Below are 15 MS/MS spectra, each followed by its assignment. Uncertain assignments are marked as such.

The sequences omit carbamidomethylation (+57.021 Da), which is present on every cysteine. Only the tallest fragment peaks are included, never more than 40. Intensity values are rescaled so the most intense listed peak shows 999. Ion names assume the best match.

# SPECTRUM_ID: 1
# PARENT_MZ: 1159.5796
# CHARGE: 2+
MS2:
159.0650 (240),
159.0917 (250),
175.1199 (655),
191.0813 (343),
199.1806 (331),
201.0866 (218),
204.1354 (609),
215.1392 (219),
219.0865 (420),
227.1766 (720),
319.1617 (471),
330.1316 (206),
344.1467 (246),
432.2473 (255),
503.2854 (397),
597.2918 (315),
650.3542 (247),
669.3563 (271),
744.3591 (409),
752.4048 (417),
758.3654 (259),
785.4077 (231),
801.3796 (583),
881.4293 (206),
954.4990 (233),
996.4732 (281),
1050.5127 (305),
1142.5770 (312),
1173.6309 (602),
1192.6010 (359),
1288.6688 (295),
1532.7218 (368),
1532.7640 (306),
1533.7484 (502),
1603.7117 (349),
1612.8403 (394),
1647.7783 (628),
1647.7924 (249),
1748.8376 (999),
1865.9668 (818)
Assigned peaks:
- y1 +R, 175.1199
- y16, 1748.8376
Interpretation: GIGSVGVPLQMQGESVSFTPDGR (35%); AEEPDADGRLRLEVTFQDTR (5%); none of these (60%)
Different peptides fit this precursor.

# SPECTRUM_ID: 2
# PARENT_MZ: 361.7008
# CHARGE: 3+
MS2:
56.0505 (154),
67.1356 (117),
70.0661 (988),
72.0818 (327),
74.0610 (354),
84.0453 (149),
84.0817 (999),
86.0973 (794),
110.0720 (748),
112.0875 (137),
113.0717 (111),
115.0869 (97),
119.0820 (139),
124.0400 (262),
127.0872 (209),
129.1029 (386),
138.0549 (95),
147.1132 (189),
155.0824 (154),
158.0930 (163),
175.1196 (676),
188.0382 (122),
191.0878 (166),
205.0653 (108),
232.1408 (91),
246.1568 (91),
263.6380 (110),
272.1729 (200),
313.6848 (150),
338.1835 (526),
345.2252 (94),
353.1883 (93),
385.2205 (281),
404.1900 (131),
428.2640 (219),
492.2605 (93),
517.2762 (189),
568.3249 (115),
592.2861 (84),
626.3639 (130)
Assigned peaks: none made
Interpretation: unknown

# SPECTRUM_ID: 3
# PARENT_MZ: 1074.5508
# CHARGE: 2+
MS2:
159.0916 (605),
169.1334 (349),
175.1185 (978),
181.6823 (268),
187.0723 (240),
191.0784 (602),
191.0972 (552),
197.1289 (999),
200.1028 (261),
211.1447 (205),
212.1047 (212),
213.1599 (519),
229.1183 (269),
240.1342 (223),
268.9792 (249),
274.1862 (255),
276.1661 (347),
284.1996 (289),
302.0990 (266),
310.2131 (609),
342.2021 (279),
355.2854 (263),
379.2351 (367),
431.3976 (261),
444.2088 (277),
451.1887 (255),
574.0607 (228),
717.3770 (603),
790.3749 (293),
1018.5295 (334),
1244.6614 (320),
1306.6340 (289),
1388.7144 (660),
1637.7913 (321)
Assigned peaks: none made
Interpretation: no confident match

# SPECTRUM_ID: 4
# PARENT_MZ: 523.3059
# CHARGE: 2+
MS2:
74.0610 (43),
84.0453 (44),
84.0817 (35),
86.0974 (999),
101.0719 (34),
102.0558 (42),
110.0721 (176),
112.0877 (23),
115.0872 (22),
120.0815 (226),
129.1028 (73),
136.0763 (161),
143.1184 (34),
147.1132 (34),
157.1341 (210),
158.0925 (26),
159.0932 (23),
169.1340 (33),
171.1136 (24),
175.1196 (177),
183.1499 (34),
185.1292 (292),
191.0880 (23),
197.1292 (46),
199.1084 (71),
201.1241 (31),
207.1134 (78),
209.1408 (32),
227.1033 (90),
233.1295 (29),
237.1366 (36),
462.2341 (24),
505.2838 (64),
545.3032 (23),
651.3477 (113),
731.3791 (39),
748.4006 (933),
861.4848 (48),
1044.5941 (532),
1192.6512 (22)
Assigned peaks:
- y1 +R, 175.1196
- y5, 651.3477
- y6 +P, 748.4006
- y7 +I, 861.4848
- b2 +AL, 185.1292
- y1-NH3, 158.0925
- y6-NH3, 731.3791
- a2, 157.1341
- internal-PE-CO, 199.1084
- internal-TV, 201.1241
- internal-PE, 227.1033
- T immonium, 74.0610
- E-H2O immonium, 84.0453
- L/I immonium, 86.0974
- E immonium, 102.0558
- R-NH3 immonium, 112.0877
- F immonium, 120.0815
Interpretation: ALIPEFTVR (75%); none of these (25%)

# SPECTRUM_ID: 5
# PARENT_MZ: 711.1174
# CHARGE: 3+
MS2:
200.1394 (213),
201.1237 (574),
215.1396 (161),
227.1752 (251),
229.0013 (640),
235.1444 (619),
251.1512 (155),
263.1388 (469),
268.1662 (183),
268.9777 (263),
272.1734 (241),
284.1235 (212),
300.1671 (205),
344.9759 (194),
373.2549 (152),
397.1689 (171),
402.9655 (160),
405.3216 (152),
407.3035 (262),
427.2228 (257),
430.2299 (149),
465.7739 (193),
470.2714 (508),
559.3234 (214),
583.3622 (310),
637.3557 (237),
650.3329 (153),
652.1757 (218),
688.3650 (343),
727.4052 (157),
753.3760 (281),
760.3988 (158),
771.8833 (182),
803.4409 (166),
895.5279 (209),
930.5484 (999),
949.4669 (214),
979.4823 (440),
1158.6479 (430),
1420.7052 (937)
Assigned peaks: none made
Interpretation: no reliable match

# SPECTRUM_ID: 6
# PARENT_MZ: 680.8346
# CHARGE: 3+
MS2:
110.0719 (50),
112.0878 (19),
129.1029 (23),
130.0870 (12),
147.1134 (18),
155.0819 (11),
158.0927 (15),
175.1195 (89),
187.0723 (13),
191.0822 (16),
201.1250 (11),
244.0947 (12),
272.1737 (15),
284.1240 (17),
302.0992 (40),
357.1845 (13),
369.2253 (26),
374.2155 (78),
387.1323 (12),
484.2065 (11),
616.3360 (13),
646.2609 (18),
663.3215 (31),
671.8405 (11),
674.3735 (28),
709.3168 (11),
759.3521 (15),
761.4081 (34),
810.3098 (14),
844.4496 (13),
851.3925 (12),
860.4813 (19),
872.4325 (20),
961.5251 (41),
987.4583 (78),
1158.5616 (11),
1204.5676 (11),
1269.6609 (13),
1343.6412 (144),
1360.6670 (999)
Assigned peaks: none made
Interpretation: unassigned

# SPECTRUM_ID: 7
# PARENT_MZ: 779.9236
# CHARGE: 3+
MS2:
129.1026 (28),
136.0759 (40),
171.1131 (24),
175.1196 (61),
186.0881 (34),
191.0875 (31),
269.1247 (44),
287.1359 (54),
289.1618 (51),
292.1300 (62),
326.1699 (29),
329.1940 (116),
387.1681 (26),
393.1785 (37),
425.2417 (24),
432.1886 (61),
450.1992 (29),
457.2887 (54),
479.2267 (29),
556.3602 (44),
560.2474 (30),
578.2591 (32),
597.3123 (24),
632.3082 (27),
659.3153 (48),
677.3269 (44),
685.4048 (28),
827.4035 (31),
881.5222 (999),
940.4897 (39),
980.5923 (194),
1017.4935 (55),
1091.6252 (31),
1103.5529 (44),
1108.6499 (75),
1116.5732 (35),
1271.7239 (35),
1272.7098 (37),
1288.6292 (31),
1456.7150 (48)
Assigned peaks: none made
Interpretation: no reliable match

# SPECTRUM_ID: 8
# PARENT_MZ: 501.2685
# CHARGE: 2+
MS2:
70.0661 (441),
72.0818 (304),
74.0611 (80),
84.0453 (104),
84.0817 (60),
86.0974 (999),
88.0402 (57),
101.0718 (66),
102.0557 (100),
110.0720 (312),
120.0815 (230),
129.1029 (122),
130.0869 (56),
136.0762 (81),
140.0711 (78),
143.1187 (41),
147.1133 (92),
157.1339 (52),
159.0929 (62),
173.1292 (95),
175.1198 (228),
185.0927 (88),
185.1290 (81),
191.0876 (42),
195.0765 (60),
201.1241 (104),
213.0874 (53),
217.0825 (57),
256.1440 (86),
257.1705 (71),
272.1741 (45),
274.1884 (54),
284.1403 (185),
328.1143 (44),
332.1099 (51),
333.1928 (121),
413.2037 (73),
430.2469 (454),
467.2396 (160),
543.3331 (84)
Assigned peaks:
- y1 +K, 147.1133
- y2 +W, 333.1928
- y3 +P, 430.2469
- y4 +L, 543.3331
- y1-H2O, 129.1029
- y1-NH3, 130.0869
- b2-H2O, 213.0874
- b3-H2O, 328.1143
- a1, 102.0557
- internal-TD, 217.0825
- internal-PW-CO, 256.1440
- internal-PW, 284.1403
- P immonium, 70.0661
- T immonium, 74.0611
- E-H2O immonium, 84.0453
- K-NH3 immonium, 84.0817
- L/I immonium, 86.0974
- D immonium, 88.0402
- W immonium, 159.0929
Interpretation: ETDLLPWK (80%); none of these (20%)

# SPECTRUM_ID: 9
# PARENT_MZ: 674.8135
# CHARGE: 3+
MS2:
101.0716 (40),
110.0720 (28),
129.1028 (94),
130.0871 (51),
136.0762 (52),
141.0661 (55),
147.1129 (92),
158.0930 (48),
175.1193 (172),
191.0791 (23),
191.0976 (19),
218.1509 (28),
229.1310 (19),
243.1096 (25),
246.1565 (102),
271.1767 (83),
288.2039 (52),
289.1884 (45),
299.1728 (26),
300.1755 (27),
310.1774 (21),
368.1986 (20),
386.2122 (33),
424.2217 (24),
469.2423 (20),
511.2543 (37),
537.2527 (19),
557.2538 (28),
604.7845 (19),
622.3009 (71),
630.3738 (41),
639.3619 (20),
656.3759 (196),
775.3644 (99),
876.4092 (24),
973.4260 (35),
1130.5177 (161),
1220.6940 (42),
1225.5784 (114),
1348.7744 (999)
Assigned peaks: none made
Interpretation: not identified

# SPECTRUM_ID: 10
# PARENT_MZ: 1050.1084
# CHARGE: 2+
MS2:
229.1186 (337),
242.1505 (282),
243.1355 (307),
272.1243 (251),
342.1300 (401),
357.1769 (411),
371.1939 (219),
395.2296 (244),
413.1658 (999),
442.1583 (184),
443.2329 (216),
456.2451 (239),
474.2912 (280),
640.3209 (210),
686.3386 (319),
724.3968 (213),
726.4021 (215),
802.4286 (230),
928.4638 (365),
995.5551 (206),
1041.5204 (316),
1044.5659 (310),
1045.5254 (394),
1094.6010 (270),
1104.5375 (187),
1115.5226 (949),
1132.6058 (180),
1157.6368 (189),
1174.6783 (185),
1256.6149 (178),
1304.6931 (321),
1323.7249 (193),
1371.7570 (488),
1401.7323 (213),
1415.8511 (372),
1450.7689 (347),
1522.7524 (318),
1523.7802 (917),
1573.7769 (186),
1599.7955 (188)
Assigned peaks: none made
Interpretation: no reliable match

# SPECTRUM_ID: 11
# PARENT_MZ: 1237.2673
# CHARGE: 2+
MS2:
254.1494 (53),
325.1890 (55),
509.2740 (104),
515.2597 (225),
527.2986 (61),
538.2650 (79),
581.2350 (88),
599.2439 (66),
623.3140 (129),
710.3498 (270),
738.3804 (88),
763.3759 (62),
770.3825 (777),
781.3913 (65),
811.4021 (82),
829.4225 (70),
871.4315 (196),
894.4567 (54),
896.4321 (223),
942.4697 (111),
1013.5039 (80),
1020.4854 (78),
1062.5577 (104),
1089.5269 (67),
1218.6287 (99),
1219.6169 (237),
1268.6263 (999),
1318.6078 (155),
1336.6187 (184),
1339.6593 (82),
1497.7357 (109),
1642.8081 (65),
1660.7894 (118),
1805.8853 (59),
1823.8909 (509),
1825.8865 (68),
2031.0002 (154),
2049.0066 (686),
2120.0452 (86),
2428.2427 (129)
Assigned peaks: none made
Interpretation: no confident match

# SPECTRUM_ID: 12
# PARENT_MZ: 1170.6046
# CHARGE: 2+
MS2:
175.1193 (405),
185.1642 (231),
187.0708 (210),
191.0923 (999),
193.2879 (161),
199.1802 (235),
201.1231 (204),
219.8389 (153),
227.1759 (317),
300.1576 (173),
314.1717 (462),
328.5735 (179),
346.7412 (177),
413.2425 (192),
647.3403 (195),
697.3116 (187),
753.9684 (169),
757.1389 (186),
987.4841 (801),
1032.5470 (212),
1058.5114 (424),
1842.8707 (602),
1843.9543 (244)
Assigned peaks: none made
Interpretation: no reliable match

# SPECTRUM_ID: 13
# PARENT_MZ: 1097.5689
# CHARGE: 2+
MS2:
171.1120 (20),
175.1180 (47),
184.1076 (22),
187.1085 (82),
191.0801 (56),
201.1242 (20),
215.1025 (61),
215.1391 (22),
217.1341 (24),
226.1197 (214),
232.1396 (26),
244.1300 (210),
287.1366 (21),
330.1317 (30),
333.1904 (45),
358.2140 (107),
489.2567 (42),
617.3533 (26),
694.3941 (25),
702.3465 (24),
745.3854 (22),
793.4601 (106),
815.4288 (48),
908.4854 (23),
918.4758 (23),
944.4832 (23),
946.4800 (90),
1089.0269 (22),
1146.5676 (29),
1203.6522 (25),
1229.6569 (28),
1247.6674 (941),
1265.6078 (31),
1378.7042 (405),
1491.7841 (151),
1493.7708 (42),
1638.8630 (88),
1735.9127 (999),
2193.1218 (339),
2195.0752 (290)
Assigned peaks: none made
Interpretation: no reliable match

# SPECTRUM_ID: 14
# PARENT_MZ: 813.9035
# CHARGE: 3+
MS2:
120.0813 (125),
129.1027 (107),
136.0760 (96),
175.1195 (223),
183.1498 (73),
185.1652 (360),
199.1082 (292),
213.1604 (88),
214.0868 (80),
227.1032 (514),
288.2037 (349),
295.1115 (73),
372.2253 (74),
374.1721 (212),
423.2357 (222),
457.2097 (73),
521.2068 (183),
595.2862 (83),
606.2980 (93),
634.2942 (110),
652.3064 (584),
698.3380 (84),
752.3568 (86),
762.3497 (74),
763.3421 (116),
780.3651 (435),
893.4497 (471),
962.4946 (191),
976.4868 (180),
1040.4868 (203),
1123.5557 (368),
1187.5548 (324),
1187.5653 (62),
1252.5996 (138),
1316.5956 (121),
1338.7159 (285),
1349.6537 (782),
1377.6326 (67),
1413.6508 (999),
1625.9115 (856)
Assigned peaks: none made
Interpretation: unknown

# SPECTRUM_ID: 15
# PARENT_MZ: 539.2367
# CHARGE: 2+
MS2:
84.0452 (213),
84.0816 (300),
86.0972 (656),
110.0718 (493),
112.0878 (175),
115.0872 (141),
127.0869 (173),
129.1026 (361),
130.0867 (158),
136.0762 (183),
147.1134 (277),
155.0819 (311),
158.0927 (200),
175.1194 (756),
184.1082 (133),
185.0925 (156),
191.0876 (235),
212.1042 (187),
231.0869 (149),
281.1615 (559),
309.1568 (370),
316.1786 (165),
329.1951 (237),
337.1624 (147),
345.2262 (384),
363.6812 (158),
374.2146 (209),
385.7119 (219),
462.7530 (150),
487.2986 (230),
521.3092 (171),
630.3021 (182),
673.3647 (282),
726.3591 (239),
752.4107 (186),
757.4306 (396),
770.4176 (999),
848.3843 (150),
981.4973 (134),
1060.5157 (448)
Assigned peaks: none made
Interpretation: unknown

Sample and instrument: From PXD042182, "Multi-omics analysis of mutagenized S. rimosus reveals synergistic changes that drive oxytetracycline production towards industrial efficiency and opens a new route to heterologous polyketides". The material is from Streptomyces rimosus subsp. rimosus. The protease used was trypsin. Mass spectrometer used: Q Exactive HF. The software merged each recognised isotope cluster into one peak at charge 1.